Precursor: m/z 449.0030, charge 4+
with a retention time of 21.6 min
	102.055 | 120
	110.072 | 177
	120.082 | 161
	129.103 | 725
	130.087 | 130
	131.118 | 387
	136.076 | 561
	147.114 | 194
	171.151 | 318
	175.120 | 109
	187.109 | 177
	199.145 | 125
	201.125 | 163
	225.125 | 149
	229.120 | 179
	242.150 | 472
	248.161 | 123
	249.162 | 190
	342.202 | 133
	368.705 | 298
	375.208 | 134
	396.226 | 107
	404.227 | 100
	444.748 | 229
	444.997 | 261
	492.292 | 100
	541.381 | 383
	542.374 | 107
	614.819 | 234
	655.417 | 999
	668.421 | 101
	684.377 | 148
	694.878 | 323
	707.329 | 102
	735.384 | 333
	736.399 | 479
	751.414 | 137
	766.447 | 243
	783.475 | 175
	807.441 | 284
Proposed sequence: KYLNELREEIKETK 90%
PTMs: none
Elemental formula: C79H133N21O26
Calculated monoisotopic mass: 1791.9731 Da
Cleavages seen: 4 of 13
Species: Acididesulfobacillus acetoxydans
Observed mass: 1791.983 Da
Fragment matches:
ion	m/z
immonium E	102.055
y1-H2O	129.103
y1-NH3	130.087
immonium Y	136.076
y1	147.114
y2	248.161
precursor-NH3⁴⁺	444.748
precursor-NH3⁴⁺ 13C	444.997
y11²⁺	694.878
y12²⁺	751.414

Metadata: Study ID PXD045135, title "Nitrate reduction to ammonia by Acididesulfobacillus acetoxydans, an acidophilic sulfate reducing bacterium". Organism of origin: Acididesulfobacillus acetoxydans. Conditions of this sample: strain: DSM 29876; material: cells; medium: anoxic basal medium with glycerol and yeast extract; time: mid-exponential phase; treatment: nitrate as electron acceptor (20 mM nitrate). The protease here was trypsin. MS/MS on Orbitrap Exploris 480, fragmentation by HCD.